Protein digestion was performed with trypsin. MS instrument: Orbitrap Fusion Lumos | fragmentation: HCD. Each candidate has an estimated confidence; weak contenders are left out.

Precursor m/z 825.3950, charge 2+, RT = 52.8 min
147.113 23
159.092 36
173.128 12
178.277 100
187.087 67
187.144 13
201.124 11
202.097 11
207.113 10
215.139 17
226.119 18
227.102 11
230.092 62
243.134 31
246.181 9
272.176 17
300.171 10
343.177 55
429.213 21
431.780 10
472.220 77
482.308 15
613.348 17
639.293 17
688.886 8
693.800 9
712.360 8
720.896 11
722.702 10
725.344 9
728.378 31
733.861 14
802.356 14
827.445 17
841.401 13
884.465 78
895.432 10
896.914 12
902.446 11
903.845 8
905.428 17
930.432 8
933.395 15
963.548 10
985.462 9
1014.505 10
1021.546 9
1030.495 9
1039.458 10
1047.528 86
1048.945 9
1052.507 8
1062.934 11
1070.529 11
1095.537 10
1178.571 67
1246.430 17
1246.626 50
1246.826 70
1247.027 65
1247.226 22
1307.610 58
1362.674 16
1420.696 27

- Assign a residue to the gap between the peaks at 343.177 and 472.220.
  A gap of 129.043 fits glutamate (E), residue mass 129.043.

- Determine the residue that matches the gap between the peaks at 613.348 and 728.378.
  The match is aspartate (D): gap 115.030, residue mass 115.027.

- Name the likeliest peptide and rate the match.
  [Carbamyl]-WLEMYGVDMHVVK, 0.90

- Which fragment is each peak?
  147.113 → y_1
159.092 → imm(W)
202.097 → a_1
215.139 → int. LE-CO
230.092 → b_1
243.134 → int. LE
246.181 → y_2
343.177 → b_2
472.220 → b_3
482.308 → y_4
613.348 → y_5
693.800 → b_11-H2O^2
728.378 → y_6
827.445 → y_7
884.465 → y_8
1030.495 → y_9-NH3
1047.528 → y_9
1178.571 → y_10
1307.610 → y_11
1420.696 → y_12

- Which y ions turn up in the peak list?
  y1, y2, y4, y5, y6, y7, y8, y9, y10, y11 and y12.

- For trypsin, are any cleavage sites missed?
  It has none.

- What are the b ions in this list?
  b1, b2 and b3.